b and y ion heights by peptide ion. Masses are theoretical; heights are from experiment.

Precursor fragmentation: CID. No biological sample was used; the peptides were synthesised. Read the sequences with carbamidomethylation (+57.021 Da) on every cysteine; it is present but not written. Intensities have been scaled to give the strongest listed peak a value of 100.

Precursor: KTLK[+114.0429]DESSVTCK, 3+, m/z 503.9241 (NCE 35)
```text
230.150|11.0 "b2+"
254.133|3.0 "y4++"
293.190|11.0 "b4++"
297.649|8.0 "y5++"
307.143|20.0 "y2+"
341.165|18.0 "y6++"
343.234|29.0 "b3+"
350.703|16.0 "b5++"
405.687|5.0 "y7++"
408.191|100.0 "y3+"
415.224|59.0 "b6++"
458.740|65.0 "b7++"
463.200|7.0 "y8++"
507.260|3.0 "y4+"
551.791|52.0 "b9++"
584.269|15.0 "y9++"
585.372|25.0 "b4+"
594.292|94.0 "y5+"
602.314|13.0 "b10++"
640.811|13.0 "y10++"
681.324|87.0 "y6+"
682.330|58.0 "b11++"
691.335|76.0 "y11++"
700.399|12.0 "b5+"
810.366|8.0 "y7+"
829.441|16.0 "b6+"
916.473|7.0 "b7+"
925.393|9.0 "y8+"
1003.505|1.0 "b8+"
```

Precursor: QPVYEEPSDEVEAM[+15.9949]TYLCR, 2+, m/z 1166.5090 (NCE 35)
```text
335.150|1.2 "y2+"
448.234|9.3 "y3+"
579.768|1.2 "y9++"
611.297|8.1 "y4+"
617.293|2.3 "b5+"
701.802|1.2 "y11++"
712.345|22.1 "y5+"
746.336|7.0 "b6+"
793.845|8.1 "y13++"
858.366|2.3 "y14++"
859.380|19.8 "y6+"
922.888|2.3 "y15++"
930.420|31.4 "b8+"
1004.419|25.6 "y16++"
1045.447|7.0 "b9+"
1053.953|3.5 "y17++"
1059.460|40.7 "y8+"
1102.480|12.8 "y18++"
1158.528|23.3 "y9+"
1273.558|3.5 "b11+"
1287.571|22.1 "y10+"
1402.601|4.7 "y11+"
1473.638|1.2 "b13+"
1489.630|3.5 "y12+"
1586.682|100.0 "y13+"
1620.673|1.2 "b14+"
1715.725|20.9 "y14+"
1844.768|5.8 "y15+"
```

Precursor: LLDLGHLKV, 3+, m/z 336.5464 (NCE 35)
```text
227.175|13.0 "b2+"
248.666|2.0 "y4++"
277.176|2.0 "y5++"
325.187|2.0 "b6++"
342.202|1.0 "b3+"
359.265|1.0 "y3+"
391.232|100.0 "y7++"
447.774|36.0 "y8++"
455.286|6.0 "b4+"
553.346|3.0 "y5+"
```

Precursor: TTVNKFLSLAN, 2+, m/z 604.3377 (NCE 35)
```text
203.103|6.0 "b2+"
204.098|24.0 "y2+"
272.658|12.0 "b5++"
302.171|3.0 "b3+"
317.182|14.0 "y3+"
404.214|57.0 "y4+"
416.214|7.0 "b4+"
446.250|3.0 "b8++"
453.756|2.0 "y8++"
502.792|26.0 "b9++"
503.290|34.0 "y9++"
517.298|13.0 "y5+"
538.311|100.0 "b10++"
544.309|21.0 "b5+"
553.814|2.0 "y10++"
664.366|17.0 "y6+"
691.377|14.0 "b6+"
792.461|11.0 "y7+"
804.461|100.0 "b7+"
891.493|25.0 "b8+"
906.504|26.0 "y8+"
1004.578|52.0 "b9+"
1005.573|44.0 "y9+"
1075.615|53.0 "b10+"
```

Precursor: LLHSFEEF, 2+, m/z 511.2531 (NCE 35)
```text
166.086|34.0 "y1+"
227.175|1.0 "b2+"
295.129|9.0 "y2+"
364.234|7.0 "b3+"
398.169|2.0 "y6++"
424.171|3.0 "y3+"
428.714|34.0 "b7++"
451.266|2.0 "b4+"
454.711|2.0 "y7++"
571.240|1.0 "y4+"
598.335|6.0 "b5+"
658.272|4.0 "y5+"
727.377|45.0 "b6+"
795.331|2.0 "y6+"
856.420|100.0 "b7+"
```

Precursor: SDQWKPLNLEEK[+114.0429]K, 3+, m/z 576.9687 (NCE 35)
```text
203.066|16.1 "b2+"
324.172|2.3 "y4++"
331.125|16.1 "b3+"
371.680|2.3 "b6++"
380.714|14.9 "y5++"
389.251|19.5 "y2+"
428.222|5.7 "b7++"
437.735|18.4 "y6++"
485.243|16.1 "b8++"
517.204|27.6 "b4+"
518.293|56.3 "y3+"
541.785|32.2 "b9++"
542.803|36.8 "y8++"
606.306|9.2 "b10++"
606.851|89.6 "y9++"
645.299|3.4 "b5+"
647.336|78.2 "y4+"
670.828|4.6 "b11++"
699.891|100.0 "y10++"
742.352|1.1 "b6+"
760.420|27.6 "y5+"
763.920|44.8 "y11++"
791.897|6.9 "b12++"
821.433|2.3 "y12++"
855.436|10.3 "b7+"
874.463|8.0 "y6+"
969.479|12.6 "b8+"
1082.563|2.3 "b9+"
1084.600|6.9 "y8+"
1212.695|1.1 "y9+"
```

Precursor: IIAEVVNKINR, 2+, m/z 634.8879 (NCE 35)
```text
227.175|10.0 "b2+"
289.162|7.0 "y2+"
298.213|6.0 "b3+"
402.246|16.0 "y3+"
421.764|7.0 "y7++"
427.255|10.0 "b4+"
486.285|14.0 "y8++"
521.804|100.0 "y9++"
526.324|10.0 "b5+"
530.341|11.0 "y4+"
578.346|29.0 "y10++"
625.392|16.0 "b6+"
644.384|34.0 "y5+"
739.435|1.0 "b7+"
743.452|50.0 "y6+"
842.521|33.0 "y7+"
867.530|2.0 "b8+"
971.563|14.0 "y8+"
980.614|5.0 "b9+"
1042.600|48.0 "y9+"
1094.657|3.0 "b10+"
```

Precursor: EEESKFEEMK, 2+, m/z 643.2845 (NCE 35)
```text
259.092|8.0 "b2+"
278.153|99.0 "y2+"
342.157|5.0 "y5++"
388.135|10.0 "b3+"
406.205|6.0 "y6++"
407.196|22.0 "y3+"
440.190|2.0 "b7++"
449.721|43.0 "y7++"
475.167|4.0 "b4+"
514.242|38.0 "y8++"
536.238|35.0 "y4+"
570.232|17.0 "b9++"
578.763|75.0 "y9++"
603.262|21.0 "b5+"
683.307|100.0 "y5+"
750.330|14.0 "b6+"
811.402|32.0 "y6+"
879.373|19.0 "b7+"
898.434|80.0 "y7+"
1008.416|90.0 "b8+"
1027.476|46.0 "y8+"
1139.456|31.0 "b9+"
1156.519|7.0 "y9+"
```

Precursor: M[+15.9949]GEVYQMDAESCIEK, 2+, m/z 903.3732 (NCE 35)
```text
276.155|2.0 "y2+"
334.107|19.0 "b3+"
389.239|5.0 "y3+"
433.175|19.0 "b4+"
549.270|12.0 "y4+"
596.238|18.0 "b5+"
605.758|19.0 "y10++"
636.302|44.0 "y5+"
687.289|4.0 "y11++"
724.297|22.0 "b6+"
736.823|2.0 "y12++"
765.345|27.0 "y6+"
801.345|3.0 "y13++"
829.855|4.0 "y14++"
836.382|36.0 "y7+"
855.338|36.0 "b7+"
951.409|76.0 "y8+"
970.365|18.0 "b8+"
1041.402|10.0 "b9+"
1082.449|86.0 "y9+"
1170.444|23.0 "b10+"
1210.508|76.0 "y10+"
1257.476|9.0 "b11+"
1373.571|100.0 "y11+"
1417.507|4.0 "b12+"
1472.640|28.0 "y12+"
1530.591|6.0 "b13+"
1601.682|2.0 "y13+"
1658.704|1.0 "y14+"
1659.634|9.0 "b14+"
```

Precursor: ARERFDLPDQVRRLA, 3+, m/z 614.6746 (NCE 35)
```text
203.139|1.0 "y2+"
228.146|5.2 "b2+"
257.148|3.1 "b4++"
307.708|1.0 "y5++"
330.682|2.1 "b5++"
357.188|5.2 "b3+"
359.240|6.2 "y3+"
371.738|56.7 "y6++"
388.196|54.6 "b6++"
429.251|6.2 "y7++"
444.738|7.2 "b7++"
477.778|6.2 "y8++"
493.264|5.2 "b8++"
513.289|11.3 "b4+"
515.341|5.2 "y4+"
534.320|100.0 "y9++"
550.778|36.1 "b9++"
591.833|21.7 "y10++"
660.358|3.1 "b5+"
664.341|3.1 "b11++"
665.367|7.2 "y11++"
742.468|14.4 "y6+"
743.418|12.4 "y12++"
775.385|42.3 "b6+"
807.939|11.3 "y13++"
820.442|9.3 "b13++"
857.495|5.2 "y7+"
876.984|5.2 "b14++"
885.990|2.1 "y14++"
888.469|2.1 "b7+"
954.548|3.1 "y8+"
1067.632|7.2 "y9+"
1100.548|9.3 "b9+"
```

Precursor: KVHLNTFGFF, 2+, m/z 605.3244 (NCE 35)
```text
228.171|2.0 "b2+"
313.155|7.0 "y2+"
347.206|3.0 "b6++"
365.230|8.0 "b3+"
370.176|3.0 "y3+"
420.740|2.0 "b7++"
449.251|7.0 "b8++"
478.314|12.0 "b4+"
491.743|3.0 "y8++"
517.245|5.0 "y4+"
522.785|100.0 "b9++"
541.277|1.0 "y9++"
592.357|5.0 "b5+"
618.292|2.0 "y5+"
693.404|6.0 "b6+"
732.335|7.0 "y6+"
840.473|16.0 "b7+"
845.419|8.0 "y7+"
897.494|17.0 "b8+"
982.478|8.0 "y8+"
1044.562|15.0 "b9+"
```

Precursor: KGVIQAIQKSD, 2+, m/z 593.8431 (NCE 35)
```text
221.077|8.0 "y2+"
285.192|4.0 "b3+"
299.190|3.0 "b6++"
331.179|3.0 "y6++"
349.172|24.0 "y3+"
355.732|1.0 "b7++"
398.276|20.0 "b4+"
419.761|3.0 "b8++"
477.230|14.0 "y4+"
483.808|10.0 "b9++"
501.285|3.0 "y9++"
526.335|13.0 "b5+"
527.324|99.0 "b10++"
597.372|6.0 "b6+"
661.352|18.0 "y6+"
710.456|66.0 "b7+"
789.410|12.0 "y7+"
838.515|100.0 "b8+"
902.494|11.0 "y8+"
966.609|31.0 "b9+"
1001.563|3.0 "y9+"
1058.584|24.0 "y10+"
```